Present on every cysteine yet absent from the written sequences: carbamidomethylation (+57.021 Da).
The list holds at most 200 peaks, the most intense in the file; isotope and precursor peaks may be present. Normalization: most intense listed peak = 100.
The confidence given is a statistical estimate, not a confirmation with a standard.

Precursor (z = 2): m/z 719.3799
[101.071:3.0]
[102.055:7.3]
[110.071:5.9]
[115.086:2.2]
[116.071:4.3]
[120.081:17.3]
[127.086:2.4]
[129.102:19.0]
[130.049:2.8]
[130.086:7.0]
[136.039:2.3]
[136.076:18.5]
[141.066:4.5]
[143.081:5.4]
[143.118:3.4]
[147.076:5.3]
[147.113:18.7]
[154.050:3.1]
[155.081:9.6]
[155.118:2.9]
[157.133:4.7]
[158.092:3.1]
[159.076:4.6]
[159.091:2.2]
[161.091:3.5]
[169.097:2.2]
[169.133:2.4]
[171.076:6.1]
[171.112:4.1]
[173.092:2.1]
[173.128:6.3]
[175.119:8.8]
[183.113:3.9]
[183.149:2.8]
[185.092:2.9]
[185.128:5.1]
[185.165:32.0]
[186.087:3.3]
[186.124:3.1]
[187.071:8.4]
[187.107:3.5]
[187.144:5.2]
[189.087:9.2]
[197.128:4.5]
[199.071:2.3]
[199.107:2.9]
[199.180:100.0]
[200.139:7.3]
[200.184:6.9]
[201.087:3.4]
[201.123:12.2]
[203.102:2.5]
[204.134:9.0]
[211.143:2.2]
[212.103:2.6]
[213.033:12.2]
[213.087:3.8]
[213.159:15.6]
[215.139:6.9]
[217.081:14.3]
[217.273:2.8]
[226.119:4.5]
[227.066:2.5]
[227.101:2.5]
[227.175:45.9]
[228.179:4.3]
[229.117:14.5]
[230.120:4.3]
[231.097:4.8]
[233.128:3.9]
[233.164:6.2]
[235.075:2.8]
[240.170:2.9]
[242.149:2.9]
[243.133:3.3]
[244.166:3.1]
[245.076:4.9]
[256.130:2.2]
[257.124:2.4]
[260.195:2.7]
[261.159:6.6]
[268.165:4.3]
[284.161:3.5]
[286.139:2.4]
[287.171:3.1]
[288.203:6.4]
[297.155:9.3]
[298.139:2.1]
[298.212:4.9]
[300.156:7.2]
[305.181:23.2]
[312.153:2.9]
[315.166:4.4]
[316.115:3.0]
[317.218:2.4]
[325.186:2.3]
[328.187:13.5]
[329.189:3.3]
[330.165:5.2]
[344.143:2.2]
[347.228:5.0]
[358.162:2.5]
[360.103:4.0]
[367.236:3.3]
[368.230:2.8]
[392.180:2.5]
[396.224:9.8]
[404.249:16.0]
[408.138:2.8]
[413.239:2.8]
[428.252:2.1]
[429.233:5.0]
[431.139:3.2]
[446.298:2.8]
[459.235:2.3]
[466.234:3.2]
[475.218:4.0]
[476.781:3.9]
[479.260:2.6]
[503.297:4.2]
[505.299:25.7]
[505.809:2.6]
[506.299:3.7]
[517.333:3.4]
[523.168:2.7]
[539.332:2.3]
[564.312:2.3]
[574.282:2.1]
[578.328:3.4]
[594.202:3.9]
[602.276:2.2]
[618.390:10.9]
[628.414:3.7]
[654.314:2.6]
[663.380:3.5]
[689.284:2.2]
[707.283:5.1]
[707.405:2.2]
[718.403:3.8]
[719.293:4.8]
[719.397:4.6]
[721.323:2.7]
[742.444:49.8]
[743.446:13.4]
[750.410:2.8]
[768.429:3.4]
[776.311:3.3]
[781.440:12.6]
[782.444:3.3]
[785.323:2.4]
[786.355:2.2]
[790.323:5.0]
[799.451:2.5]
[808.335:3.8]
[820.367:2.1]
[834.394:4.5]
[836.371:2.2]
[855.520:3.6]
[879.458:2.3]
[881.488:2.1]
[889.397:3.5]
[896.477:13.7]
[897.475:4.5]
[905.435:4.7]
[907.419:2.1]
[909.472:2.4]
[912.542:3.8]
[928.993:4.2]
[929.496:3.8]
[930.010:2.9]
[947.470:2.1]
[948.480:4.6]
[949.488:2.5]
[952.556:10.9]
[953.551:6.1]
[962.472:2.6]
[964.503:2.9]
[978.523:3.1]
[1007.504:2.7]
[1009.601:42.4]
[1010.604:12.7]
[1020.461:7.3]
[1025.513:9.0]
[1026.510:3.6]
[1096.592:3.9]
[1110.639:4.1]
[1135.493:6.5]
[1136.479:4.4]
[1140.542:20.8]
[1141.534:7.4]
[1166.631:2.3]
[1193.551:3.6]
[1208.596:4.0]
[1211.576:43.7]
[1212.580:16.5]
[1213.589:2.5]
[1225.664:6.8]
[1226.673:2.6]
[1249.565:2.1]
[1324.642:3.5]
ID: LLADEDYLTVTGK (0.99)
Elemental formula: C64H104N14O23; Theoretical neutral mass: 1436.7399 Da; Matched intensity: 37%; Bonds covered: 11 of 12; Protein's organism: Danio rerio; Order taken from the database: none
Annotation:
199.180	a2
227.175	b2
1211.576	y11
505.299	y5
305.181	y3
1140.542	y10
129.102	y1-H2O
147.113	y1
136.076	Imm-Y
1212.580	y11 isotope
404.249	y4
896.477	y8
781.440	y7
204.134	y2
1025.513	y9
102.055	Imm-E
300.156	int LAD
130.086	y1-NH3
200.184	a2 isotope
298.212	b3
897.475	y8 isotope
228.179	b2 isotope
360.103	int DED
506.299	y5 isotope
1026.510	y9 isotope
187.107	y2-NH3
782.444	y7 isotope
431.139	int ADED
287.171	y3-H2O
186.124	y2-H2O
316.115	int ADE
413.239	b4
408.138	int EDY
523.168	int DEDY
1007.504	y9-H2O
654.314	y12-NH3 2+
392.180	int DYL
1213.589	y11 2nd isotope
820.367	b7

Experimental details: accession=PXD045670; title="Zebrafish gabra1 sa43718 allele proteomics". The sample originates from Danio rerio. Conditions of this sample: material: whole brain homogenate. The protein sample was treated with trypsin for digestion. Source instrument: Q Exactive.